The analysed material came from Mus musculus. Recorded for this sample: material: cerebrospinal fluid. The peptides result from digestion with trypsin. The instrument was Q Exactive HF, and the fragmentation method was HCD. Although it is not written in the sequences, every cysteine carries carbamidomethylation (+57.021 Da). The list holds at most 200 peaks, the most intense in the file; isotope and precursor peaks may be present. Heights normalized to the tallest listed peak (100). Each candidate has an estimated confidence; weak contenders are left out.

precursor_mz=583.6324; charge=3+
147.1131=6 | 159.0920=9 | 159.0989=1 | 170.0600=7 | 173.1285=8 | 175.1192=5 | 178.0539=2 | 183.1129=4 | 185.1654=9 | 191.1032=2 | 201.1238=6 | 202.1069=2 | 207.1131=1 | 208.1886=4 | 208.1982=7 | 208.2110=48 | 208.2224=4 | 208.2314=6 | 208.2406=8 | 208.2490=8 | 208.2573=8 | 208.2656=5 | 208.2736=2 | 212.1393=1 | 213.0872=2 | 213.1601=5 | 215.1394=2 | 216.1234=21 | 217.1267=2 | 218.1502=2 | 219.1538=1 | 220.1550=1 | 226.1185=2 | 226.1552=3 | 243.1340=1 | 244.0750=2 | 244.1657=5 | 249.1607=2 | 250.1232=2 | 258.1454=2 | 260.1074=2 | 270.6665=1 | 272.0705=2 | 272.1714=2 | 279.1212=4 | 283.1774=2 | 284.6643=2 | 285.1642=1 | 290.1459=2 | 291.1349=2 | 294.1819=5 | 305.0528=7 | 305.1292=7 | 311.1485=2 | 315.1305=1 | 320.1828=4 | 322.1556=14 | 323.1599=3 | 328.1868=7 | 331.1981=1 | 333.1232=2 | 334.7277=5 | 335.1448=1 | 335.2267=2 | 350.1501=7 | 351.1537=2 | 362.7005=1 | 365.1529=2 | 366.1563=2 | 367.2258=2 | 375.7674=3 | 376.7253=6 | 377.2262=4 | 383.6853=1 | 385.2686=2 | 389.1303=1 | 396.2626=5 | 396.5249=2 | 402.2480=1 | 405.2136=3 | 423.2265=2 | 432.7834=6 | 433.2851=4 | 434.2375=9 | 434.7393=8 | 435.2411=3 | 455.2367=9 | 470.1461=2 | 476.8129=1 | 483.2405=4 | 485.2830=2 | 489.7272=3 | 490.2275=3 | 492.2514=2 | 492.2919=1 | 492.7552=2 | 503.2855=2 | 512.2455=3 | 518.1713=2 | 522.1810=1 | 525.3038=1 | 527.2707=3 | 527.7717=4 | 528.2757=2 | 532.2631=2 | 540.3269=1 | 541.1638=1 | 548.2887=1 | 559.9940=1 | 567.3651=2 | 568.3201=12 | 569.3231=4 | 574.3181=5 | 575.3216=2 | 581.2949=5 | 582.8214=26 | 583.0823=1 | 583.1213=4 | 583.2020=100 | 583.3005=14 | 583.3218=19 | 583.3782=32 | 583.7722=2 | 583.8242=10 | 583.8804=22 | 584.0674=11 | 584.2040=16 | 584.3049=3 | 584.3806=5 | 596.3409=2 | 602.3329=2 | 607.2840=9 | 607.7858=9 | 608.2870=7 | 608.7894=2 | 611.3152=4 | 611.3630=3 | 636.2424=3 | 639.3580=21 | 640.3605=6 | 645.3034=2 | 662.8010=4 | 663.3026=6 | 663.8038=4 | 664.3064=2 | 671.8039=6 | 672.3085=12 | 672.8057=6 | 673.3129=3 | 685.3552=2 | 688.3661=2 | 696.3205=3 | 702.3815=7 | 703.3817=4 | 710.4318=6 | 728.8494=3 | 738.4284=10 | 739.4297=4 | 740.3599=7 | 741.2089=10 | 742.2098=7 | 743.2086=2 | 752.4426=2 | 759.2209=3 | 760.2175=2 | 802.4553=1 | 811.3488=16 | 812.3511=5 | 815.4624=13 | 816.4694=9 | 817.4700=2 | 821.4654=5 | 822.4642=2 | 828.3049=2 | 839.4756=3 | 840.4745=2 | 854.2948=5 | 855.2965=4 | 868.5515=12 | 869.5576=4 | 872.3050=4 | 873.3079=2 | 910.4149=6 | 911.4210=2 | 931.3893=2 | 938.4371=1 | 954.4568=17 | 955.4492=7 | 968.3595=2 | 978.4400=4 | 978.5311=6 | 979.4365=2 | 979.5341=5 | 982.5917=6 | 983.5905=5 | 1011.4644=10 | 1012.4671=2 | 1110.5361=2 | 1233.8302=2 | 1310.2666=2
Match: RPSNLAVTVDDSAEFK (0.99)
Molecular formula: C75H121N21O27
Theoretical neutral mass: 1747.8741 Da
Explained intensity: 15%
Backbone bonds with an ion: 11 of 15
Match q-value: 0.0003
Precursor neutral mass: 1747.875 Da
Matched peaks:
- b6, 639.3580
- y7, 811.3488
- b5, 568.3201
- b7, 738.4284
- y9, 1011.4644
- b4, 455.2367
- y8, 910.4149
- y1, 147.1131
- b6 isotope, 640.3605
- a7, 710.4318
- y5, 581.2949
- y2, 294.1819
- y7 isotope, 812.3511
- b8-H2O, 821.4654
- b6 2+, 320.1828
- b7 isotope, 739.4297
- b5 isotope, 569.3231
- y3-H2O, 405.2136
- y6, 696.3205
- a6, 611.3630
- b8, 839.4756
- y10, 1110.5361
- y9 isotope, 1012.4671
- b5 2+, 284.6643
- b8-H2O isotope, 822.4642
- y8 isotope, 911.4210
- b8 isotope, 840.4745
- y3, 423.2265
- b5 2+ isotope, 285.1642
- a5, 540.3269
- int(DDSA), 389.1303